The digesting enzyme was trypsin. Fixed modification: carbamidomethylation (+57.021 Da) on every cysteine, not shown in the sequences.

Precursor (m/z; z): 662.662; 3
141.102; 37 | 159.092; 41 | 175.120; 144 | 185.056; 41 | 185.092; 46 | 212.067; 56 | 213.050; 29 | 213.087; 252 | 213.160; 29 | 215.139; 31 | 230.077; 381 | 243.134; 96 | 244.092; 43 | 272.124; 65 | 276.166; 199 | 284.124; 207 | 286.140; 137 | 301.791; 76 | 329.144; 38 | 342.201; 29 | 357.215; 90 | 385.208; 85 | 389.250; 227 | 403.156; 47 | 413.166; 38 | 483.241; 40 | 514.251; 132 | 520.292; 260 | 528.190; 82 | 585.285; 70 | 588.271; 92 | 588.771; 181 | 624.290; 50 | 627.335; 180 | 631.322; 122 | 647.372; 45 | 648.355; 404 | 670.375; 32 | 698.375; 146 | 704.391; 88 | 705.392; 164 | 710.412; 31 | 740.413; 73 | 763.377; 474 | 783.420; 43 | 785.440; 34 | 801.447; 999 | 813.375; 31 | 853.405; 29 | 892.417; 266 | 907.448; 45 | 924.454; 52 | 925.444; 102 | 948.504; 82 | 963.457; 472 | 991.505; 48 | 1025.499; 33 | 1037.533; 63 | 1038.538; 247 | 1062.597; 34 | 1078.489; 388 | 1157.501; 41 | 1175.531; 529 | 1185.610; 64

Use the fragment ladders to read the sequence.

The precursor appears at m/z 662.662 with charge 3+; its neutral mass is 1984.964 Da.

y-ion series, C-terminus onward, starting at 19.018 (water plus a proton):
y1 175.120: +156.102 = R
y2 276.166: +101.046 = T
y3 389.250: +113.084 = L/I
y4 520.292: +131.042 = M
y5 648.355: +128.063 = Q
y6 763.377: +115.022 = D
y7 892.417: +129.040 = E
y8 963.457: +71.040 = A
y9 1078.489: +115.032 = D
y10 1175.531: +97.042 = P
From the last y ion to the intact peptide (MH+): 810.44 = an unread stretch

b ions, from the N-terminus, starting at a proton (1.007):
b ion 286.140: +285.133 = a gap that fits E + R, or V + W (order open)
b ion 385.208: +99.068 = V
b ion 627.335: +242.127 = a gap that fits E + L/I, or K + N (order open)
b ion 740.413: +113.078 = L/I

Given the precursor mass, the b ion at 740.413 and the y ion at 1175.531 break bonds that are 71.03 apart: A

Sequence with mass gaps: [285.133]V[242.127]LAPDAEDQMLTR. L stands for leucine or isoleucine, which have the same mass.

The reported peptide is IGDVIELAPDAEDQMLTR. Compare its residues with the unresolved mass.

285.133 = IGD (calculated 285.132)
242.127 = IE (calculated 242.127)
Whole peptide: calculated 1984.978 Da, measured 1984.964.

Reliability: 0.90
Interpreted peaks: 175.12 -> y1, 276.17 -> y2, 389.25 -> y3, 520.29 -> y4, 648.36 -> y5, 763.38 -> y6, 892.42 -> y7, 963.46 -> y8, 1078.49 -> y9, 1175.53 -> y10, 588.27 -> y10(2+), 286.14 -> b3, 385.21 -> b4, 627.34 -> b6, 740.41 -> b7, 631.32 -> y5-17, 357.22 -> a4, 185.09 -> internal PD-28, 213.09 -> internal PD, 213.16 -> internal VI, 215.14 -> internal LT, 243.13 -> internal IE, 244.09 -> internal DQ, 272.12 -> internal GDV, 284.12 -> internal APD, 342.20 -> internal VIE, 413.17 -> internal PDAE, 528.19 -> internal PDAED
Apparently also in the isolation window: DNVPFHTIIFPGTQLGTK, 3+, precursor 662.35. Ions: 230.08 -> b2, 329.14 -> b3, 647.37 -> y6, 704.39 -> y7, 801.45 -> y8, 924.45 -> b8